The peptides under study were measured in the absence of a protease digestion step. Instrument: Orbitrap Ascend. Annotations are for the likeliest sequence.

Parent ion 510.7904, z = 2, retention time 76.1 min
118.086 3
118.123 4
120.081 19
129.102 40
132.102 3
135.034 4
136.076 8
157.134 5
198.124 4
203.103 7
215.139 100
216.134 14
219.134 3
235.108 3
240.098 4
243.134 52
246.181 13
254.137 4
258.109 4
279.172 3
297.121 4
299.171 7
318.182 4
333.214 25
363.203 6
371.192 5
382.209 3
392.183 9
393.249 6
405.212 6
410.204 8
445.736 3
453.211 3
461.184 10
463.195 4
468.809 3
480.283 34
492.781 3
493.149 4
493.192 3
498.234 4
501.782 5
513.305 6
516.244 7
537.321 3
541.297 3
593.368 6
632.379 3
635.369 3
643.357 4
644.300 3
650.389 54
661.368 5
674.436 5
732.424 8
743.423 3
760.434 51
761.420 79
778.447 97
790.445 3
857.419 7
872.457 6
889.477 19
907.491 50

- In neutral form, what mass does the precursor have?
  Applying (m/z − 1.00728) × 2 yields 1019.566 Da.

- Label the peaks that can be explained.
  y1 (118.09), y2 (246.18), y3 (333.21), y4 (480.28), y5 (593.37), y6 (650.39), y7 (778.45), y8 (907.49), b2 (243.13), b3 (371.19), b5 (541.30), y6-H2O (632.38), y7-H2O (760.43), y7-NH3 (761.42), y8-H2O (889.48), y8-NH3(2+) (445.74), b4-H2O (410.20), a2 (215.14), a5 (513.31), p-H2O(2+) (501.78), int(SK-H2O) (198.12), int(SK) (216.13), int(FS) (235.11), int(EQ-H2O) (240.10), int(EQ) (258.11), int(QGL) (299.17), int(GLF) (318.18), int(FSK) (363.20), int(GLFS) (405.21), immonium F (120.08)

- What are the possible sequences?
  LEQGLFSKV (0.99)